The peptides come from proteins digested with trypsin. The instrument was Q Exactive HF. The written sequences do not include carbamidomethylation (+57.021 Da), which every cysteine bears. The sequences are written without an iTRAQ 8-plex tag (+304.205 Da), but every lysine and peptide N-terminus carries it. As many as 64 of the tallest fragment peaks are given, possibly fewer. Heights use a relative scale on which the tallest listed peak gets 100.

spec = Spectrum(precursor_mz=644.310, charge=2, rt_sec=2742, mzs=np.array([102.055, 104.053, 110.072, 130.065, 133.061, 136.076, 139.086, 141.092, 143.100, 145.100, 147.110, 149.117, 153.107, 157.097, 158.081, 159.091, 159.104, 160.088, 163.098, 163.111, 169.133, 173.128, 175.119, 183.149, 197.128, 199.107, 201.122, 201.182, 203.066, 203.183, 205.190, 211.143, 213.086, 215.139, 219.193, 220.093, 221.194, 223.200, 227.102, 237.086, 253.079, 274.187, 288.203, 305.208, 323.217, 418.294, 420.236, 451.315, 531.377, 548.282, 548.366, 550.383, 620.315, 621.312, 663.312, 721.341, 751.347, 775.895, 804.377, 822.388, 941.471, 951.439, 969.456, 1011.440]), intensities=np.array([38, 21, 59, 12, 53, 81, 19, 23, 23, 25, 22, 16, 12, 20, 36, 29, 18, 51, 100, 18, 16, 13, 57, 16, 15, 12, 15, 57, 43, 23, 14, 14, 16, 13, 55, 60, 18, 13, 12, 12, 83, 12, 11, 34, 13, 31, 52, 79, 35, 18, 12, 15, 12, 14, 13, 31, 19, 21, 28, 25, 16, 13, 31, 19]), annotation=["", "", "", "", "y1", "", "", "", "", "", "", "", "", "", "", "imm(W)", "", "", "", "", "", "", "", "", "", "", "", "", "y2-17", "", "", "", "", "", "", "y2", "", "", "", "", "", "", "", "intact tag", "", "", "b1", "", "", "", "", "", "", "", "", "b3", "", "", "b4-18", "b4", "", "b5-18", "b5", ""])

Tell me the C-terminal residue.
The residue is asparagine (N).

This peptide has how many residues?
8 residues in total.

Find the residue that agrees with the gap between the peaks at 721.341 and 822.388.
Gap: 101.047 | Match: threonine (T) | Residue mass: 101.048

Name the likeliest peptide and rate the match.
DWDTFVSN
Probability correct: 99%

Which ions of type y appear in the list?
y1 and y2.

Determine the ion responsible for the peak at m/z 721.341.
m/z 721.341 corresponds to b3, i.e. the first 3 residues (DWD), charge 1+.